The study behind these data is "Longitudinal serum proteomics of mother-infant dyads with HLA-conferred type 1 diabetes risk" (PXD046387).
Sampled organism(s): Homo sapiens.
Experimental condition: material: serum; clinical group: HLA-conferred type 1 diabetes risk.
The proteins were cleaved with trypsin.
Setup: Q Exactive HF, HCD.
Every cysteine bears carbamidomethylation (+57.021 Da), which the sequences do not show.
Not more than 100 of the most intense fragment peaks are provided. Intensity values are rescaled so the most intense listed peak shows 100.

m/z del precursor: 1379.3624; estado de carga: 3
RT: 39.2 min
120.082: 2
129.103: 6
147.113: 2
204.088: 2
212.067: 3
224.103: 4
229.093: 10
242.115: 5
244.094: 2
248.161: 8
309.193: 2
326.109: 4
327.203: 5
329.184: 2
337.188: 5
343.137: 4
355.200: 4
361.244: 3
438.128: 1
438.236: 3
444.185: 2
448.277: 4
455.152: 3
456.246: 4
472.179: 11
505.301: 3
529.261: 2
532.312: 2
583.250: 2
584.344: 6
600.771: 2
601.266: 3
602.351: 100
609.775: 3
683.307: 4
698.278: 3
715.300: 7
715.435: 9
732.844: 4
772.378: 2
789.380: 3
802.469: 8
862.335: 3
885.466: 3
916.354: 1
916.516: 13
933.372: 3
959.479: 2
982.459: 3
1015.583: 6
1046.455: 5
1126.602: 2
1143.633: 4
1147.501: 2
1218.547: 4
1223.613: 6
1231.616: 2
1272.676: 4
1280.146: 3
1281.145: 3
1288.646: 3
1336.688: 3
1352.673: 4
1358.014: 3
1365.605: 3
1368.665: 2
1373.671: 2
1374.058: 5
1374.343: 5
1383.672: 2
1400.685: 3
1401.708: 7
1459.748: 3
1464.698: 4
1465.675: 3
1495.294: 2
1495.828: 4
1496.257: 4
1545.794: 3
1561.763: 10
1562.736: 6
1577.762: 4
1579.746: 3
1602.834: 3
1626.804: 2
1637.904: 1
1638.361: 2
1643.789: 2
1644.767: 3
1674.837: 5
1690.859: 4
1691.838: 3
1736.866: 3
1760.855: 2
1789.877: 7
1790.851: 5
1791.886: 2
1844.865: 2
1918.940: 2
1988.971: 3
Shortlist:
1. NNNEKDM(+15.99)ALTAFVLISLQEAKDICEEQVNSLPGSITK (99%)
Mods: oxidation on M7; Molecular formula: C176H291N47O63S2; Theoretical neutral mass: 4135.0453 Da; Mass error: +4.8 ppm; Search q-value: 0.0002; Taxon: Homo sapiens; Order taken from the database: K5-D6, S16-E19
Marked peaks:
120.082,imm(F)
129.103,y1-H2O
147.113,y1
212.067,b2-NH3
224.103,internal-PGS-H2O
229.093,b2
242.115,internal-PGS
244.094,internal-NE
248.161,y2
326.109,b3-NH3
329.184,internal-SLQ
343.137,b3
355.200,internal-SLPG
361.244,y3
444.185,a4
448.277,y4
455.152,b4-NH3
456.246,internal-PGSIT
472.179,b4
505.301,y5
583.250,b5-NH3
584.344,y6-H2O
600.771,b11-H2O^2+
601.266,b11-NH3^2+
602.351,y6
609.775,b11^2+
683.307,b12^2+
698.278,b6-NH3
715.300,b6
715.435,y7
732.844,b13^2+
772.378,y14-H2O^2+
789.380,b14^2+
802.469,y8
862.335,b7
916.354,b8-NH3
916.516,y9
933.372,b8
959.479,y17^2+
982.459,b9-CH4SO
1015.583,y10
1046.455,b9
1126.602,y11-NH3
1143.633,y11
1147.501,b10
1218.547,b11
1223.613,y22^2+
1231.616,b22^2+
1272.676,y12
1280.146,y23^2+
1336.688,y24^2+
1365.605,b12
1373.671,parent-NH3^3+
1400.685,b13-CH4SO
1401.708,y13
1459.748,y26^2+
1464.698,b13
1495.294,y27^2+
1545.794,y28^2+
1561.763,y14
1577.762,b14
1674.837,y15
1690.859,b15
1760.855,b16-NH3
1789.877,y16
1844.865,b33^2+
1988.971,y18